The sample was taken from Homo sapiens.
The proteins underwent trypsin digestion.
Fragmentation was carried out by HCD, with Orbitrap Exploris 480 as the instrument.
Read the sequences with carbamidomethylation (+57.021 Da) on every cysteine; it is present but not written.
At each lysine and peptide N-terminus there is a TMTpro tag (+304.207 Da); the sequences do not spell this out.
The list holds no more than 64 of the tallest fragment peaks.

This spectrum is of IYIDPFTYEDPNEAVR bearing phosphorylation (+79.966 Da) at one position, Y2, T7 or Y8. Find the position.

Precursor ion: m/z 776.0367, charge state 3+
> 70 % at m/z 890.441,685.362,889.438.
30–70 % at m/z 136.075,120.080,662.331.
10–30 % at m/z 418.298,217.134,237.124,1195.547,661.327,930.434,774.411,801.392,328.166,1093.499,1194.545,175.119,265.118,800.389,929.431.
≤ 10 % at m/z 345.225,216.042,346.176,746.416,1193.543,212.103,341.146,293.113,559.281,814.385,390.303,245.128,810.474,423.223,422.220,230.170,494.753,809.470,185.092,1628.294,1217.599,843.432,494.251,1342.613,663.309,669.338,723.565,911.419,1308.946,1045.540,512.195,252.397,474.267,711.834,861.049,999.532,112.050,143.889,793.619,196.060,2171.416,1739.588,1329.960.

For b(2) at 661.327, b(3) at 774.411 and b(4) at 889.438, Y2 gives a match and placement on T7 gives none. Ion(s) b(2) at 661.327, b(3) at 774.411 and b(4) at 889.438: match for Y2, no match for Y8. With the modification at Y2, the peptide reads IY[+79.9663]IDPFTYEDPNEAVR.

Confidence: 99%
Identified fragments: 120.080: immonium F, 136.075: immonium Y, 175.119: y(1), 212.103: int PN, 216.042: immonium Y(ph), 217.134: int PF-CO, 237.124: int TY-CO, 245.128: int PF, 265.118: int TY, 293.113: int YE, 328.166: int PFT-H2O, 341.146: int PNE, 345.225: y(3), 346.176: int PFT, 390.303: a(1), 418.298: b(1), 474.267: y(4), 661.327: b(2), 685.362: y(6), 746.416: a(3), 774.411: b(3), 800.389: y(7), 889.438: b(4), 911.419: y(8)-H2O, 929.431: y(8), 1193.543: y(10)